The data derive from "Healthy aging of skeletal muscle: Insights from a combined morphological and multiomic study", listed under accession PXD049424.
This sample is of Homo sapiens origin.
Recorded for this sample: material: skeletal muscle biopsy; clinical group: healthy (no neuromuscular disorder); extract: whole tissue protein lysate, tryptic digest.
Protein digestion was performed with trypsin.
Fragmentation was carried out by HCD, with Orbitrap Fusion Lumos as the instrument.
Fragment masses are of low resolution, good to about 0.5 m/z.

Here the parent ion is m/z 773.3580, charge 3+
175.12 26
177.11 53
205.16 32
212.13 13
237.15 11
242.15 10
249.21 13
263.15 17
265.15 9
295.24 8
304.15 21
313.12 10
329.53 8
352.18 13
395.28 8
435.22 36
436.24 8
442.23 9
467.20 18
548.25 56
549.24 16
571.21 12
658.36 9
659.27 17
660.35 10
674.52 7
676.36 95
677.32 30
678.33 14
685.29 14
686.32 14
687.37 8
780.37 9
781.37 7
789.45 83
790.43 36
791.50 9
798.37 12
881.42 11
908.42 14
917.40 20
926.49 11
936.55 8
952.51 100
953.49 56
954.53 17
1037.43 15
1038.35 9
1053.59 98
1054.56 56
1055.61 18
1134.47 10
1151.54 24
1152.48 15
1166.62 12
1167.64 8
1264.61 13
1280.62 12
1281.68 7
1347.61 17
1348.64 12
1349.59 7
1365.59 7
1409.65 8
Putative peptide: GFFDPNTEEN[Deamidated]LTYLQLMER
Reliability: 65%
Could also be: GFFDPN[Deamidated]TEENLTYLQLMER, probability 10%; GFFDPNTEENLTYLQLMER at M+1, probability 10%
Protein's organism: Homo sapiens
Precursor neutral mass: 2317.052 Da
Ions assigned for the first candidate: 175.12 -> y1; 177.11 -> a2; 205.16 -> b2; 304.15 -> y2; 352.18 -> b3; 395.28 -> y6++; 435.22 -> y3; 436.24 -> y3 13C; 467.20 -> b4; 548.25 -> y4; 549.24 -> y4 13C; 658.36 -> y5-H2O; 659.27 -> y5-NH3; 660.35 -> y5-NH3 13C; 676.36 -> y5; 677.32 -> y5 13C; 789.45 -> y6; 790.43 -> y6 13C; 908.42 -> b8; 917.40 -> y15-H2O++; 926.49 -> y15++; 952.51 -> y7; 953.49 -> y7 13C; 1037.43 -> b9; 1038.35 -> b9 13C; 1053.59 -> y8; 1054.56 -> y8 13C; 1134.47 -> b10-H2O; 1166.62 -> y9; 1167.64 -> y9 13C; 1264.61 -> y10-NH3; 1281.68 -> y10